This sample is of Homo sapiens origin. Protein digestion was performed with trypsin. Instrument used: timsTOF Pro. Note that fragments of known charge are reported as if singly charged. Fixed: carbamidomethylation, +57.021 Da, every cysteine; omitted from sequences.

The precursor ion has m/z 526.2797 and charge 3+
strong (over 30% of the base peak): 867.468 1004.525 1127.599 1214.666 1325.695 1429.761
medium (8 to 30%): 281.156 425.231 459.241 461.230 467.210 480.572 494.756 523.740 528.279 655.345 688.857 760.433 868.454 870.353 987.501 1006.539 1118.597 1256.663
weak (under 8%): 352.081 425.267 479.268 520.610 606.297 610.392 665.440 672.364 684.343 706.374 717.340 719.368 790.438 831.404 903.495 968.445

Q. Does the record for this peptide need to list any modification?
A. Nope.

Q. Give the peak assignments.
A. y3 = 425.267, y7 = 867.468, y8 = 1004.525, y10 = 1214.666, y12 = 1429.761, b8 = 968.445, y4-NH3 = 479.268, y7-H2O++ = 425.231, y8-NH3 = 987.501, y11-NH3 = 1325.695, y12-H2O++ = 706.374, precursor-NH3+++ = 520.610, internal-PLHEEI = 719.368

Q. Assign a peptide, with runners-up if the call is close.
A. FSQPLHEEIALHR (98%)

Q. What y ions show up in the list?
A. y3, y7, y8, y10 and y12.

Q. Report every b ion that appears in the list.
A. b8.

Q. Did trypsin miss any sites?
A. Zero missed sites.